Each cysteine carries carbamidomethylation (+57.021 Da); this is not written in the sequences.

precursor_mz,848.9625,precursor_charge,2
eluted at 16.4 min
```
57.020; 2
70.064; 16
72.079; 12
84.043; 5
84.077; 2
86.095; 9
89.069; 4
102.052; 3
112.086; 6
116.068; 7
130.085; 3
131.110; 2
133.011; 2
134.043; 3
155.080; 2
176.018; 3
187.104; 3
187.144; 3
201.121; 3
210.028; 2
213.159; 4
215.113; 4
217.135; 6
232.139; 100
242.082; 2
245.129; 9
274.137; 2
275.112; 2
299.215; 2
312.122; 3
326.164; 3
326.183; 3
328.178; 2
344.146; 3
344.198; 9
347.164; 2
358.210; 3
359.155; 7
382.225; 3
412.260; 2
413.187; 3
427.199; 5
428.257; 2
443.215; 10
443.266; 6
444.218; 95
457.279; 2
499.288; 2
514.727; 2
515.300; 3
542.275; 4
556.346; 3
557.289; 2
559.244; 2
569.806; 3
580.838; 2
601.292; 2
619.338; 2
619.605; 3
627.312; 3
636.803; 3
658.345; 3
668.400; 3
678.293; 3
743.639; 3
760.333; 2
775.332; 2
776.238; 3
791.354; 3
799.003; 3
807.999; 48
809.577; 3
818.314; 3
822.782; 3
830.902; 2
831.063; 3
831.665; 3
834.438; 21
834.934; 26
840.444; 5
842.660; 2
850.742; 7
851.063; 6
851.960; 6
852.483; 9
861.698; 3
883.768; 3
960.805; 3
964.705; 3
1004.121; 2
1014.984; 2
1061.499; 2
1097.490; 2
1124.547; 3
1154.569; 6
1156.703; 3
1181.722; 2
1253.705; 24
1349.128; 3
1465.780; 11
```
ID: MLVVLLQANRDPDGR, 99%
Modifications: none
Chemical formula: C72H125N23O22S
Calculated monoisotopic mass: 1695.9090 Da
Precursor mass error: +0.8 ppm
Backbone bonds with an ion: 8 of 14
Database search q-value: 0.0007
Residues whose order the peaks leave open: M1-L2, L6-R10, G14-R15
Labelled peaks: 232.139 = y2 +GR, 347.164 = y3 +D, 444.218 = y4 +P, 559.244 = y5 +D, 245.129 = b2 +ML, 344.198 = b3 +V, 443.266 = b4 +V, 556.346 = b5 +L, 1253.705 = b11, 1465.780 = b13 +PD, 215.113 = y2-NH3, 1124.547 = y10-NH3, 326.183 = b3-H2O, 217.135 = a2, 840.444 = p-NH3 2+, 213.159 = internal LV, 70.064 = P immonium, 72.079 = V immonium, 84.043 = Q-NH3 immonium, 86.095 = L/I immonium, 112.086 = R-NH3 immonium

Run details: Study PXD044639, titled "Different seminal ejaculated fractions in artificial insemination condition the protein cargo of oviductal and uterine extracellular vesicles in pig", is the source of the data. The sample material stems from Sus scrofa domesticus. For digestion, trypsin was used. Fragmentation = CID.